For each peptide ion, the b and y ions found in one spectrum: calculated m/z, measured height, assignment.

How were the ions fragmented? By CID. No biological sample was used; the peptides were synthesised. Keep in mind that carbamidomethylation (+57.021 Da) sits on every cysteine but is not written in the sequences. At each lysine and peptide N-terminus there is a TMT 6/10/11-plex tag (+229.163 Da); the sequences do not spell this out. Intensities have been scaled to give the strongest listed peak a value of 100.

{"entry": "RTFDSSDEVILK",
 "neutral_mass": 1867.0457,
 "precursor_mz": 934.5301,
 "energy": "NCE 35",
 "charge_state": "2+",
 "peaks": {"376.28": [17, "y1"], "386.27": [3, "b1"], "487.32": [1, "b2"], "489.36": [18, "y2"], "519.76": [1, "b7++"], "584.28": [3, "b8++"], "602.44": [11, "y3"], "633.81": [2, "b9++"], "634.39": [3, "b3"], "690.35": [4, "b10++"], "691.37": [1, "y10++"], "701.51": [13, "y4"], "746.90": [3, "b11++"], "749.41": [100, "b4"], "830.55": [45, "y5"], "836.45": [3, "b5"], "923.48": [2, "b6"], "945.58": [2, "y6"], "1032.61": [4, "y7"], "1038.51": [51, "b7"], "1119.65": [85, "y8"], "1167.55": [8, "b8"], "1234.67": [3, "y9"], "1266.62": [7, "b9"], "1379.70": [11, "b10"], "1381.74": [4, "y10"], "1482.79": [5, "y11"], "1492.78": [14, "b11"]}}

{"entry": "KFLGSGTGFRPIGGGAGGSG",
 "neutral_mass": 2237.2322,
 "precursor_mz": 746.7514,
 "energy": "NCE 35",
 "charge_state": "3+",
 "peaks": {"294.22": [18, "b1++"], "367.75": [41, "b2++"], "405.17": [3, "y6"], "424.29": [62, "b3++"], "452.80": [26, "b4++"], "462.19": [5, "y7"], "496.32": [31, "b5++"], "516.76": [3, "y12++"], "519.22": [10, "y8"], "524.83": [31, "b6++"], "545.28": [3, "y13++"], "575.36": [36, "b7++"], "587.43": [26, "b1"], "595.80": [3, "y14++"], "603.87": [41, "b8++"], "624.31": [3, "y15++"], "632.30": [10, "y9"], "667.83": [10, "y16++"], "677.40": [36, "b9++"], "696.34": [5, "y17++"], "729.35": [36, "y10"], "734.50": [28, "b2"], "755.45": [51, "b10++"], "803.98": [5, "b11++"], "826.41": [3, "y19++"], "847.58": [33, "b3"], "860.52": [51, "b12++"], "885.45": [15, "y11"], "889.03": [31, "b13++"], "904.60": [10, "b4"], "917.54": [31, "b14++"], "946.05": [33, "b15++"], "981.57": [82, "b16++"], "991.63": [8, "b5"], "1010.08": [77, "b17++"], "1032.52": [46, "y12"], "1038.59": [100, "b18++"], "1048.66": [8, "b6"], "1089.54": [23, "y13"], "1149.70": [5, "b7"], "1190.59": [8, "y14"], "1206.72": [3, "b8"], "1247.61": [15, "y15"], "1334.64": [13, "y16"], "1353.79": [5, "b9"], "1391.67": [36, "y17"], "1504.75": [8, "y18"], "1651.82": [8, "y19"]}}

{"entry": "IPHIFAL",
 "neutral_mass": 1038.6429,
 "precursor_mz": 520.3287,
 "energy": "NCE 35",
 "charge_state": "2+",
 "peaks": {"343.25": [5, "b1"], "345.73": [43, "b4++"], "350.21": [5, "y3"], "419.26": [45, "b5++"], "440.31": [3, "b2"], "454.78": [100, "b6++"], "463.29": [5, "y4"], "577.37": [21, "b3"], "690.45": [17, "b4"], "697.40": [2, "y6"]}}

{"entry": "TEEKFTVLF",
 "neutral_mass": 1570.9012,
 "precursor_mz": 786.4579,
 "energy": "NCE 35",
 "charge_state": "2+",
 "peaks": {"331.22": [2, "b1"], "460.26": [5, "b2"], "473.78": [3, "b4++"], "492.31": [1, "y6++"], "547.32": [8, "b5++"], "556.83": [1, "y7++"], "589.30": [8, "b3"], "597.84": [48, "b6++"], "621.35": [8, "y8++"], "626.35": [5, "y5"], "647.38": [79, "b7++"], "703.92": [100, "b8++"], "983.61": [4, "y6"], "1093.63": [2, "b5"], "1112.66": [4, "y7"], "1194.68": [2, "b6"], "1241.70": [2, "y8"], "1293.75": [1, "b7"]}}

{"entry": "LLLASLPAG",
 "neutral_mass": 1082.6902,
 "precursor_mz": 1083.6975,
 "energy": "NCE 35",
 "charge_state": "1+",
 "peaks": {"343.25": [3, "b1"], "456.34": [8, "b2"], "569.42": [14, "b3"], "640.46": [19, "b4"], "727.49": [47, "b5"], "840.58": [100, "b6"], "937.63": [3, "b7"], "1008.67": [29, "b8"]}}

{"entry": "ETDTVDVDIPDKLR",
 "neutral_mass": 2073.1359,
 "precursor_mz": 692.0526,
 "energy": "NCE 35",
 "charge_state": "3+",
 "peaks": {"323.23": [16, "y3++"], "359.21": [2, "b1"], "380.75": [4, "y4++"], "429.27": [8, "y5++"], "485.82": [100, "y6++"], "543.33": [2, "y7++"], "575.29": [11, "b3"], "592.86": [50, "y8++"], "645.46": [2, "y3"], "650.38": [1, "y9++"], "676.34": [5, "b4"], "750.44": [12, "y11++"], "775.40": [3, "b5"], "807.95": [2, "y12++"], "857.54": [10, "y5"], "858.47": [8, "y13++"], "890.43": [28, "b6"], "893.98": [1, "b12++"], "950.52": [7, "b13++"], "970.62": [2, "y6"], "989.50": [2, "b7"], "1085.65": [2, "y7"], "1104.53": [42, "b8"], "1217.61": [1, "b9"], "1429.69": [3, "b11"]}}

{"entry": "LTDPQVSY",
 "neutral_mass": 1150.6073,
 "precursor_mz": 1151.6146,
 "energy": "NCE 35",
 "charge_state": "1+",
 "peaks": {"343.25": [2, "b1"], "444.30": [4, "b2"], "559.33": [100, "b3"], "593.29": [3, "y5"], "784.44": [16, "b5"], "883.51": [30, "b6"], "970.54": [17, "b7"]}}

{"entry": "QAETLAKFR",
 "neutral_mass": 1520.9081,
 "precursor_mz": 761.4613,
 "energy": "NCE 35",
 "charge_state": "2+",
 "peaks": {"322.19": [6, "y2"], "358.23": [71, "b1"], "429.27": [35, "b2"], "432.29": [2, "y5++"], "482.81": [10, "y6++"], "547.33": [4, "y7++"], "558.31": [74, "b3"], "582.85": [11, "y8++"], "600.87": [38, "b7++"], "659.36": [31, "b4"], "674.41": [63, "b8++"], "679.45": [25, "y3"], "750.48": [37, "y4"], "772.44": [21, "b5"], "843.48": [19, "b6"], "863.57": [21, "y5"], "964.61": [88, "y6"], "1093.66": [42, "y7"], "1164.69": [100, "y8"], "1200.74": [21, "b7"], "1347.80": [42, "b8"]}}